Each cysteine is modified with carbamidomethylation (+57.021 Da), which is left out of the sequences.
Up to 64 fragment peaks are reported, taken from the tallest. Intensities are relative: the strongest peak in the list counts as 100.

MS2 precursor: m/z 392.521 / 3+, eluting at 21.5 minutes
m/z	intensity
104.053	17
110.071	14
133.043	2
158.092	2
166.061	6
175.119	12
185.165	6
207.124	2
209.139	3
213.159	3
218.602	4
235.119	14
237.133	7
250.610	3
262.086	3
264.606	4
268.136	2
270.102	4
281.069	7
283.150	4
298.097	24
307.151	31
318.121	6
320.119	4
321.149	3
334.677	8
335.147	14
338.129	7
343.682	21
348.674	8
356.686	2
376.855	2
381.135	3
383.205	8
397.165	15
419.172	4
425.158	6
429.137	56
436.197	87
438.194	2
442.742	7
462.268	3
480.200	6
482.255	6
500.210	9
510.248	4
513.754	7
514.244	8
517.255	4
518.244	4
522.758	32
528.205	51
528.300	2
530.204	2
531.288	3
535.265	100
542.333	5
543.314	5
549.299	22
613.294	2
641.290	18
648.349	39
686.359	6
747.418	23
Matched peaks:
535.27	y4
436.20	y3
429.14	b3
528.21	b4
648.35	y5
522.76	y8++
298.10	int. CH
747.42	y6
641.29	b5
104.05	imm(M)
397.17	int. CHV
110.07	imm(H)
335.15	y2
175.12	y1
500.21	a4
514.24	y8-NH3++
442.74	y7++
237.13	int. HV
513.75	y8-H2O++
185.17	int. VI-CO
318.12	y2-NH3
517.26	y4-H2O
510.25	int. CHVI
419.17	y3-NH3
518.24	y4-NH3
270.10	int. CH-CO
264.61	b4++
218.60	y3++
321.15	b5++
209.14	int. HV-CO
262.09	int. TC
213.16	int. VI
613.29	a5
268.14	y4++
158.09	y1-NH3
133.04	imm(C(cam))
Hits:
- MCHVIVTCR, confident
PTMs: only the fixed ones
Elemental formula: C47H82N16O13S3
Calculated monoisotopic mass: 1174.5409 Da
Matched intensity: 75%
Bonds covered: 8 of 8
Observed mass: 1174.541 Da
Residues whose order the peaks leave open: none

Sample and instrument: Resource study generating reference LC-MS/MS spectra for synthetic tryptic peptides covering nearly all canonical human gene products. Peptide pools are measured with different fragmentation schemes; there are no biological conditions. Dissociation method: HCD. The peptides are synthetic standards.